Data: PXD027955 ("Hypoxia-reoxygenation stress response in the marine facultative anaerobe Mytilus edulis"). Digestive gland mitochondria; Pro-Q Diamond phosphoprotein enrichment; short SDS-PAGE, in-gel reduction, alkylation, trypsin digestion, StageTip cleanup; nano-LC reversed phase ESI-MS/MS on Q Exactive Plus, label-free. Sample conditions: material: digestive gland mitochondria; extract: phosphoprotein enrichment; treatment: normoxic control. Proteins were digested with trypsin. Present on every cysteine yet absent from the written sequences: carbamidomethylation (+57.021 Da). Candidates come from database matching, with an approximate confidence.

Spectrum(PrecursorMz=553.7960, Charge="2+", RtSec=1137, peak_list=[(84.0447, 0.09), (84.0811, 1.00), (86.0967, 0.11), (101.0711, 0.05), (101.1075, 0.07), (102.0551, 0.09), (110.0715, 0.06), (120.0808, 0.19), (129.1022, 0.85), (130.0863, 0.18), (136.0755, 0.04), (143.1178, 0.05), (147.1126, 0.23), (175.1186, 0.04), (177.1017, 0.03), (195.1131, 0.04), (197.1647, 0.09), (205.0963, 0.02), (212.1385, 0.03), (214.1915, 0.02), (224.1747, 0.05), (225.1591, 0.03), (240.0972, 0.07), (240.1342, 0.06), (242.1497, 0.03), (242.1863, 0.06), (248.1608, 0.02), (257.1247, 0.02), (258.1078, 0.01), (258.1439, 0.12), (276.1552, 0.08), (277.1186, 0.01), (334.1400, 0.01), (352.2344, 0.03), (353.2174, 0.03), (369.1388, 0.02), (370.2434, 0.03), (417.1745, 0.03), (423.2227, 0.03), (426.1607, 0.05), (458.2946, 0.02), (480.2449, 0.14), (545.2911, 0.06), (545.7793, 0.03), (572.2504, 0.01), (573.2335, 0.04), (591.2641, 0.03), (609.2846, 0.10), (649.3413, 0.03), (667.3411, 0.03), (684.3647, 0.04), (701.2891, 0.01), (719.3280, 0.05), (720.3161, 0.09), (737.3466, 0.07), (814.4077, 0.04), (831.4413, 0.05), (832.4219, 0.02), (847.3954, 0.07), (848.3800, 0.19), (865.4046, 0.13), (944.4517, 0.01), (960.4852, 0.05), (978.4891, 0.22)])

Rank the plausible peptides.
1. KLQQEGFEK: confident

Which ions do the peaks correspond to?
147.1126 y1 +K, 276.1552 y2 +E, 423.2227 y3 +F, 480.2449 y4 +G, 609.2846 y5 +E, 737.3466 y6 +Q, 865.4046 y7 +Q, 978.4891 y8 +L, 242.1863 b2 +KL, 370.2434 b3 +Q, 684.3647 b6 +QEG, 831.4413 b7 +F, 960.4852 b8 +E, 129.1022 y1-H2O, 130.0863 y1-NH3, 258.1439 y2-H2O, 720.3161 y6-NH3, 847.3954 y7-H2O, 848.3800 y7-NH3, 224.1747 b2-H2O, 225.1591 b2-NH3, 352.2344 b3-H2O, 353.2174 b3-NH3, 667.3411 b6-NH3, 814.4077 b7-NH3, 101.1075 a1, 214.1915 a2, 177.1017 internal GF-CO, 205.0963 internal GF, 240.0972 internal QE-H2O, 242.1497 internal LQ, 257.1247 internal QQ, 258.1078 internal QE, 277.1186 internal FE, 334.1400 internal EGF, 84.0447 immonium E-H2O, 84.0811 immonium K-NH3, 86.0967 immonium L/I, 101.0711 immonium Q, 102.0551 immonium E, 120.0808 immonium F

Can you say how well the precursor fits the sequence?
We calculate m/z 553.7957, so the error is +0.6 ppm.

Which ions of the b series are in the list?
b2, b3, b6, b7 and b8.

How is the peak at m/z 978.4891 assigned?
Assignment for m/z 978.4891: y8, i.e. the last 8 residues (LQQEGFEK), charge 1+.

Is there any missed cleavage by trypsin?
It contains 1, located after K1.